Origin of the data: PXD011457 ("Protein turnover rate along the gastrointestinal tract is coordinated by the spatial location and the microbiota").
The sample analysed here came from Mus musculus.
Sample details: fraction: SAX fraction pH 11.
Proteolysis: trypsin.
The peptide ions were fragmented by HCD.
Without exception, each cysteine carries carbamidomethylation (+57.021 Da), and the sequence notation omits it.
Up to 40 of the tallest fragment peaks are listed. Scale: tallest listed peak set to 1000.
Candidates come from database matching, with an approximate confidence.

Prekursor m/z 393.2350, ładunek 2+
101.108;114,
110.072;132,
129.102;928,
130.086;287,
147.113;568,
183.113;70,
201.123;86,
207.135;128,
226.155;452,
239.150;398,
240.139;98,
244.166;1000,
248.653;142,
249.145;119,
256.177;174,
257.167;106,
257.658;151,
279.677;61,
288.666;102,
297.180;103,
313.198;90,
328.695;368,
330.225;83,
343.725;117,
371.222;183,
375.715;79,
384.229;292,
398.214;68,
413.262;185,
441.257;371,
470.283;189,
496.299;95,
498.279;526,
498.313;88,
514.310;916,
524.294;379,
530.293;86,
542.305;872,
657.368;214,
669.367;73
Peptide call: VRGQTPK 99%
Modifications: none | Chemical formula: C33H60N12O10 | Monoisotopic mass: 784.4555 Da | Error: -0.1 ppm | Share of listed intensity explained: 68% | Protein match: Ubiquitin-like FUBI-ribosomal protein eS30 fusion protein (Fau, P62862) | Location: 86-92 | Neutral mass: 784.455 Da | Residues whose order the peaks leave open: V1-R2
Assignments:
101.108;114 <K immonium>,
110.072;132 <unassigned>,
129.102;928 <y1-H2O+>,
130.086;287 <y1-NH3+>,
147.113;568 <y1+>,
183.113;70 <unassigned>,
201.123;86 <unassigned>,
207.135;128 <unassigned>,
226.155;452 <y2-H2O+>,
239.150;398 <b2-NH3+>,
240.139;98 <unassigned>,
244.166;1000 <y2+>,
248.653;142 <unassigned>,
249.145;119 <unassigned>,
256.177;174 <b2+>,
257.167;106 <unassigned>,
257.658;151 <unassigned>,
279.677;61 <unassigned>,
288.666;102 <unassigned>,
297.180;103 <unassigned>,
313.198;90 <b3+>,
328.695;368 <unassigned>,
330.225;83 <unassigned>,
343.725;117 <unassigned>,
371.222;183 <unassigned>,
375.715;79 <unassigned>,
384.229;292 <p-H2O++>,
398.214;68 <unassigned>,
413.262;185 <a4+>,
441.257;371 <b4+>,
470.283;189 <unassigned>,
496.299;95 <unassigned>,
498.279;526 <unassigned>,
498.313;88 <unassigned>,
514.310;916 <a5+>,
524.294;379 <b5-H2O+>,
530.293;86 <y5+>,
542.305;872 <b5+>,
657.368;214 <unassigned>,
669.367;73 <y6-NH3+>